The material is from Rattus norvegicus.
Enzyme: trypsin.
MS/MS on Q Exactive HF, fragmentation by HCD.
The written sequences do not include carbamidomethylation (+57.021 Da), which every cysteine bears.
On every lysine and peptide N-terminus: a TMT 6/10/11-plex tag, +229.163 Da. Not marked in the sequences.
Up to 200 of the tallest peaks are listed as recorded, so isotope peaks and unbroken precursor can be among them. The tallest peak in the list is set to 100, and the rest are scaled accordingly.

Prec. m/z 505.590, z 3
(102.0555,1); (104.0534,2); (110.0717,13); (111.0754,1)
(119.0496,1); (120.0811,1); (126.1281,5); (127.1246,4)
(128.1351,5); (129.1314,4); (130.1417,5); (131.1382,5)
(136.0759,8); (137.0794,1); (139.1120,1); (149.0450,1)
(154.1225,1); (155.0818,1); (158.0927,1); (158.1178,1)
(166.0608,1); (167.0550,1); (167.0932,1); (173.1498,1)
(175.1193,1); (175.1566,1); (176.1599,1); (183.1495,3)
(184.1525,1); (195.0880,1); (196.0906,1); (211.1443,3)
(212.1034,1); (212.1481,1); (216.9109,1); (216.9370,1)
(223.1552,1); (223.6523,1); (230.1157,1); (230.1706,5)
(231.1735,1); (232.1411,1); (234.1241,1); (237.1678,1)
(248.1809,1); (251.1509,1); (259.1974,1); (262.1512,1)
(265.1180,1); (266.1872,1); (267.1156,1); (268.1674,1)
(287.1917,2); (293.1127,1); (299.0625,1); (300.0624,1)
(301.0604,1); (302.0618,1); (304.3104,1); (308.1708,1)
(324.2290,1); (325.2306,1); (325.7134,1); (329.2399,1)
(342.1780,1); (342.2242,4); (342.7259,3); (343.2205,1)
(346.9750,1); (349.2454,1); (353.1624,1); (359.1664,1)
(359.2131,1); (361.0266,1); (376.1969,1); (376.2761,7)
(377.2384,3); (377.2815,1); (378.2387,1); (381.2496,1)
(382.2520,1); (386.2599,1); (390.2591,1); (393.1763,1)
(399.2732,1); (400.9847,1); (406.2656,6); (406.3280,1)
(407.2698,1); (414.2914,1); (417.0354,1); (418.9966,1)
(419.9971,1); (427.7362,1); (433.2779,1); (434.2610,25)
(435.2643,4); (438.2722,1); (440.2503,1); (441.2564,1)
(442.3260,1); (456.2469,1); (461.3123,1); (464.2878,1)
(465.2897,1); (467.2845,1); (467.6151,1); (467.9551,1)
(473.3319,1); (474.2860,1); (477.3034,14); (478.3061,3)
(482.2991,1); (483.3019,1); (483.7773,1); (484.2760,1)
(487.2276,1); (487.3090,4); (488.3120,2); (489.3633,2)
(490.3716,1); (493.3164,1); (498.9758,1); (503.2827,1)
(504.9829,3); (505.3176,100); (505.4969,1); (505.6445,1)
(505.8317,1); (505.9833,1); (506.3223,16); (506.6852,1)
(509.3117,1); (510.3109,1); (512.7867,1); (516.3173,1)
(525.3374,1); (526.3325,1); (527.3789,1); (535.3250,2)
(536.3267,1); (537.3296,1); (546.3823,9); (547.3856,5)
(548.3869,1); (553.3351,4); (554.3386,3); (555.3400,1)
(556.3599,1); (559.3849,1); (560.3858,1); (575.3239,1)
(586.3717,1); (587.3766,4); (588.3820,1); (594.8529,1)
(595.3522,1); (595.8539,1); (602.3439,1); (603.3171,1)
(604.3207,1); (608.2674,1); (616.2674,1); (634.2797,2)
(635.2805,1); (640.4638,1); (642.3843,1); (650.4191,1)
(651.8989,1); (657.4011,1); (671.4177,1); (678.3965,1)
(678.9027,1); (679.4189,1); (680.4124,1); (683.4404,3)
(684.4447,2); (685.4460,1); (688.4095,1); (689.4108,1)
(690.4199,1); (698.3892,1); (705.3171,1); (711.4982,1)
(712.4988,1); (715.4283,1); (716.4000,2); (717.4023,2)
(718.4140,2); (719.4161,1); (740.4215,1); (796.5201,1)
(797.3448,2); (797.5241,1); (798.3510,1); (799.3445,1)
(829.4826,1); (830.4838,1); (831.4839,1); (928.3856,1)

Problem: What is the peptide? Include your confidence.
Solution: FPLMYEENSR
Chance of being right: 99%
Next best: none in contention

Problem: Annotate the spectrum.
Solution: immonium E 102.06 | immonium M 104.05 | immonium F 120.08 | reporter ion 126.13 | reporter ion 127.12 | reporter ion 128.14 | reporter ion 129.13 | reporter ion 130.14 | reporter ion 131.14 | immonium Y 136.08 | immonium Y 13C 137.08 | y(1)-NH3 158.09 | y(1) 175.12 | tag ion 230.17 | tag ion 13C 231.17 | y(2) 262.15 | a(1) 349.25 | y(3)-NH3 359.17 | y(3) 376.20 | b(1) 377.24 | b(1) 13C 378.24 | y(4)-H2O 487.23 | a(3) 559.38 | a(3) 13C 560.39 | b(3) 587.38 | b(3) 13C 588.38 | y(5)-H2O 616.27 | y(5) 634.28 | y(5) 13C 635.28 | a(4) 690.42 | b(4) 718.41 | b(4) 13C 719.42 | y(6) 797.34 | y(6) 13C 798.35 | y(7) 928.39

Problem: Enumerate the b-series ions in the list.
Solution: b1, b3 and b4.